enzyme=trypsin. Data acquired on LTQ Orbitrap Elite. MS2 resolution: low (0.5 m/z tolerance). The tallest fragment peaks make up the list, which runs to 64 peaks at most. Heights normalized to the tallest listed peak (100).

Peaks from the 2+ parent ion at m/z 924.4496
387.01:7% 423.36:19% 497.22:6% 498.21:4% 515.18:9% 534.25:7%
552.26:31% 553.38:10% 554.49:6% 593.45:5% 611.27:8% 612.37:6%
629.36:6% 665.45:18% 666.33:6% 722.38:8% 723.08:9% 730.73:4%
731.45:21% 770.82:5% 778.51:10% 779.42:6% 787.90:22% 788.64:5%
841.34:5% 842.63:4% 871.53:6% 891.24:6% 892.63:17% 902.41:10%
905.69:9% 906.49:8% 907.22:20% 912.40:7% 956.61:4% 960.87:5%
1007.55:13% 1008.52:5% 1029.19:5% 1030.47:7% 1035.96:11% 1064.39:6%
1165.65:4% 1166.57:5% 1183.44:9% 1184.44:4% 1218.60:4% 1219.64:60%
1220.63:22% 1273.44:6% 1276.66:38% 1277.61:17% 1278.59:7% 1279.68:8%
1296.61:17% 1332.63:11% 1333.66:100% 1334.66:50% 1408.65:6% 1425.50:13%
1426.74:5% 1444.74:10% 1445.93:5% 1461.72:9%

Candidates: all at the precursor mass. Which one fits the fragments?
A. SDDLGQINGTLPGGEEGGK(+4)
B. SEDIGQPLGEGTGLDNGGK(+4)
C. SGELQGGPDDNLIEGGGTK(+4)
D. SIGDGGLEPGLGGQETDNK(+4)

Pick C, SGELQGGPDDNLIEGGGTK(+4).

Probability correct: 0.99
Fragment matches: y14 at 1333.66, y12 at 1219.64, y14 iso1 at 1334.66, y13 at 1276.66, y6 at 552.26, y12 iso1 at 1220.63, y16++ at 787.90, y15++ at 731.45, y5 at 423.36, y7 at 665.45, y9 at 892.63, b13 at 1296.61, y13 iso1 at 1277.61, y10 at 1007.55, y8 at 778.51, y6 iso1 at 553.38, y15-NH3 at 1444.74, y15 at 1461.72, b12 at 1183.44, b5 at 515.18, y15-H2O++ at 722.38, b7-H2O at 611.27, b13-NH3 at 1279.68, y6-H2O at 534.25, b7 at 629.36, b14-NH3 at 1408.65, b5-H2O at 497.22, y8 iso1 at 779.42, y7 iso1 at 666.33, b9 at 841.34, b12-NH3 at 1166.57, y15-NH3 iso1 at 1445.93, y10 iso1 at 1008.52, b12-H2O at 1165.65, b12 iso1 at 1184.44